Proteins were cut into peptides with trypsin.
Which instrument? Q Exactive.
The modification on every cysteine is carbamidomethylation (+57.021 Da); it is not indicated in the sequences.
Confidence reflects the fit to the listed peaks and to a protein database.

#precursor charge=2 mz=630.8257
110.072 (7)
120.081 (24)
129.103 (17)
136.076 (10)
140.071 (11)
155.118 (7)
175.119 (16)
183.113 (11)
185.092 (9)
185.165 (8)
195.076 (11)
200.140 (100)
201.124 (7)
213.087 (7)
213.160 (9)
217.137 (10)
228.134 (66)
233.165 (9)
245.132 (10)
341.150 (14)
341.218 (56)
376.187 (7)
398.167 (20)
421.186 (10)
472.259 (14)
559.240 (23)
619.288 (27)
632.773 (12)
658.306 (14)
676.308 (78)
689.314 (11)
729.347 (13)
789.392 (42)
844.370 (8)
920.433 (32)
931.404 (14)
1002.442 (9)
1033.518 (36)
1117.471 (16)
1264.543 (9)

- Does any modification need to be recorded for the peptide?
  No modifications to list.

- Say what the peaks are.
  421.186 [y4+], 619.288 [y6+ +PT], 676.308 [y7+ +G], 789.392 [y8+ +I], 920.433 [y9+ +M], 1033.518 [y10+ +L], 228.134 [b2+ +NI], 341.218 [b3+ +L], 472.259 [b4+ +M], 129.103 [y1-H2O+], 200.140 [a2+], 217.137 [internal-LM-CO], 245.132 [internal-LM]

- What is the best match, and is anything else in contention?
  1. NILMIGPTGCGK, confident

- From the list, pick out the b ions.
  b2, b3 and b4.

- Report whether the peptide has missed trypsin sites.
  Zero.

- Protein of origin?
  ATP-dependent protease ATPase subunit HslU (hslU, A0A9W6GT50, Methylocystis echinoides), residues 52 to 63; number of other genes with the same peptide: 1.

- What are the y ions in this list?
  y4, y6, y7, y8, y9 and y10.